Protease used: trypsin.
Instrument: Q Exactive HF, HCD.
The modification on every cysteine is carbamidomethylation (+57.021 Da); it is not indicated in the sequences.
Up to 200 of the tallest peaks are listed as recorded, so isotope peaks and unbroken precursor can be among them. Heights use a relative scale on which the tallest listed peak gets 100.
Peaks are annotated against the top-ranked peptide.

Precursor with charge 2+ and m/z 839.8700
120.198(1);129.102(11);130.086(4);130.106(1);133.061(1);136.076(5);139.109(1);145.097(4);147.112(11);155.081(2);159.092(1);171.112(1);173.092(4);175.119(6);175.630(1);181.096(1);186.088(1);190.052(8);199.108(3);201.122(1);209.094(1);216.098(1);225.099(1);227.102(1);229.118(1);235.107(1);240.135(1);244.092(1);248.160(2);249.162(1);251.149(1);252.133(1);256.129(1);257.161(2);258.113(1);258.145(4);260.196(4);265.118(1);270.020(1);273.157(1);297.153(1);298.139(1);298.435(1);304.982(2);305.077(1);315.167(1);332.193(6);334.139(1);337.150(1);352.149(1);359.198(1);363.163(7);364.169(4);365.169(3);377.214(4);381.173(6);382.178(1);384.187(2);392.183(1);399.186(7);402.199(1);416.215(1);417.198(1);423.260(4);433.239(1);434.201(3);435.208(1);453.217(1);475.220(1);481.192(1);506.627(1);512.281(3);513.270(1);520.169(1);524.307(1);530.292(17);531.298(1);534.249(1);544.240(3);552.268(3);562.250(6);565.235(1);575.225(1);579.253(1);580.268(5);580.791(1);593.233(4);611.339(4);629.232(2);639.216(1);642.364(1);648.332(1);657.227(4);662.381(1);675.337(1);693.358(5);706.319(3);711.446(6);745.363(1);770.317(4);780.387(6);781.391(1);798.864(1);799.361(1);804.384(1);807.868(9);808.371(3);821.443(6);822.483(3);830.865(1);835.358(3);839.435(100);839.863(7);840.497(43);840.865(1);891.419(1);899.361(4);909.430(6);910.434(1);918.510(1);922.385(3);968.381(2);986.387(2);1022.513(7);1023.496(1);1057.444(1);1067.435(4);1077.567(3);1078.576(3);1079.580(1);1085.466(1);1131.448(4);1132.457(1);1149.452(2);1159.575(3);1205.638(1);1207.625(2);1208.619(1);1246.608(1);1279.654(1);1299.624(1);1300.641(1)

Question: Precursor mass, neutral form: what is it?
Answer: The expression (m/z − 1.00728) × 2 evaluates to 1677.725 Da.

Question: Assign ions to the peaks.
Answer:
129.102,y1-H2O
130.086,y1-NH3
130.106,y1-H2O isotope
136.076,imm Y
147.112,y1
190.052,b1
256.129,PTG internal
257.161,y2-H2O
258.145,y2-NH3
305.077,b2
315.167,y3-NH3
332.193,y3
384.187,PTGQ internal
416.215,y4-NH3
433.239,y4
512.281,y5-H2O
513.270,y5-NH3
520.169,b4
530.292,y5
531.298,y5 isotope
575.225,b9++
593.233,b5-CH4SO
629.232,a5
639.216,b5-H2O
657.227,b5
675.337,y6-H2O
693.358,y6
706.319,b6-CH4SO
770.317,b6
780.387,y7
781.391,y7 isotope
807.868,precursor-CH4SO++
808.371,precursor-CH4SO++ isotope
830.865,precursor-H2O++
835.358,b7-CH4SO
891.419,y8-H2O
899.361,b7
909.430,y8
910.434,y8 isotope
922.385,b8-CH4SO
968.381,b8-H2O
986.387,b8
1022.513,y9
1131.448,b9-H2O
1132.457,b9-H2O isotope
1149.452,b9
1159.575,y10
1246.608,y11

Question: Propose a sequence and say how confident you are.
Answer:
- [+42.0106]-M[+15.9949]DQSHLESYPTGQK (0.99)

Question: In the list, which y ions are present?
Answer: y1, y3, y4, y5, y6, y7, y8, y9, y10 and y11.

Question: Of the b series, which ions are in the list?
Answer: b1, b2, b4, b5, b6, b7, b8 and b9.

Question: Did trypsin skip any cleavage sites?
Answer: Zero.

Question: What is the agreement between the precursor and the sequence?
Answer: -3.0 ppm, based on a calculated m/z of 839.8725.